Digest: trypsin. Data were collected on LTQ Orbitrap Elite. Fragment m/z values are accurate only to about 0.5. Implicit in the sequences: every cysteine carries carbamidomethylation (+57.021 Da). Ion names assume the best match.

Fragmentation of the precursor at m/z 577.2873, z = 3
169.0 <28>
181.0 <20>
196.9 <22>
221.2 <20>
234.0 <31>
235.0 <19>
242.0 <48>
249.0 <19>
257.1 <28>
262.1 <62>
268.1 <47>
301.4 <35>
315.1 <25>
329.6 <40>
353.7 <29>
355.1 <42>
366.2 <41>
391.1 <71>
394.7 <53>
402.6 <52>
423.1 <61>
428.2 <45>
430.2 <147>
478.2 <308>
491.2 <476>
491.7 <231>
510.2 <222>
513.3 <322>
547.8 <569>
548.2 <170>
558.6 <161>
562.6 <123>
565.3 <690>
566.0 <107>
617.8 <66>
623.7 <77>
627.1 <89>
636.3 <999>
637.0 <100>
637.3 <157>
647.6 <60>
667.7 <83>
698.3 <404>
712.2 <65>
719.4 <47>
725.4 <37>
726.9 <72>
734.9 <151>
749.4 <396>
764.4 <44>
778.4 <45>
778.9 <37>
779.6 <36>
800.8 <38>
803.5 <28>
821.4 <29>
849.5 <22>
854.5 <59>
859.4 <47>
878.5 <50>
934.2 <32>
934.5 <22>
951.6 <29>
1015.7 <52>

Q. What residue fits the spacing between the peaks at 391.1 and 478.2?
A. The gap equals 87.1 and corresponds to serine (S), which has a residue mass of 87.0.

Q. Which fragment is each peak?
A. 391.1 is y3, 478.2 is y4, 565.3 is y5, 636.3 is y6, 749.4 is y7, 510.2 is b4, 491.2 is b8^2+, 547.8 is b9^2+, 627.1 is b11^2+, 734.9 is b13^2+, 778.4 is b14^2+, 430.2 is y8-H2O^2+

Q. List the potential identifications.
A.
* HRSELTEQLASSESR	confident, 99%